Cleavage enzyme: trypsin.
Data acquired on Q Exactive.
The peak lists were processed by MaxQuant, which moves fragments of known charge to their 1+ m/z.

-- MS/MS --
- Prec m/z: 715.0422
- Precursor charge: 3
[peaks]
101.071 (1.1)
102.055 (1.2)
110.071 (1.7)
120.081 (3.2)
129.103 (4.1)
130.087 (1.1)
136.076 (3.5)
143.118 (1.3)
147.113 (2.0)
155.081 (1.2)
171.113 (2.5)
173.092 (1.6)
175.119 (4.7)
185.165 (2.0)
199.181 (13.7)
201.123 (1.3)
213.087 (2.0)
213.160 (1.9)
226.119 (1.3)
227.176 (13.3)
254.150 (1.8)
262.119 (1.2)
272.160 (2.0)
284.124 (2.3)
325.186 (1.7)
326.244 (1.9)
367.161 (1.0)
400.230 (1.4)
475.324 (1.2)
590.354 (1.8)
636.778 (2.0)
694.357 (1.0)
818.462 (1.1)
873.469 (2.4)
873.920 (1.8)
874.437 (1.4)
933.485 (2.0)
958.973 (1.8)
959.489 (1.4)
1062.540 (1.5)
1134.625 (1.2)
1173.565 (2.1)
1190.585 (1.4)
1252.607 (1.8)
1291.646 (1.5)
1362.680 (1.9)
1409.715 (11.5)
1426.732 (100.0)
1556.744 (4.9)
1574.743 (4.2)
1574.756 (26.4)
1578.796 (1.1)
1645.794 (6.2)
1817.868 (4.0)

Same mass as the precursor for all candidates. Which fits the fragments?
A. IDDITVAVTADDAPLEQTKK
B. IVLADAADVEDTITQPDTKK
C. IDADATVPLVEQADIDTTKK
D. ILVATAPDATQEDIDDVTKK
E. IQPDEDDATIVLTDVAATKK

D: ILVATAPDATQEDIDDVTKK. b and y ions matched in the spectrum: 1 for A, 5 for B, 1 for C, 16 for D and 1 for E.

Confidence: secure, 99%
Marked peaks:
  1574.756 y14
  199.181 a2
  227.176 b2
  1645.794 y15
  1556.744 y14-H2O
  129.103 y1-H2O
  1817.868 y17
  284.124 internal APD
  1173.565 y10-NH3
  933.485 y8
  272.160 internal VAT
  147.113 y1
  326.244 b3
  1362.680 y12
  590.354 y5
  873.920 y16²⁺
  958.973 y18²⁺
  254.150 internal VAT-H2O
  1062.540 y9
  1291.646 y11
  1190.585 y10
  102.055 E immonium
  475.324 y4
  818.462 y7
  130.087 y1-NH3
  101.071 Q immonium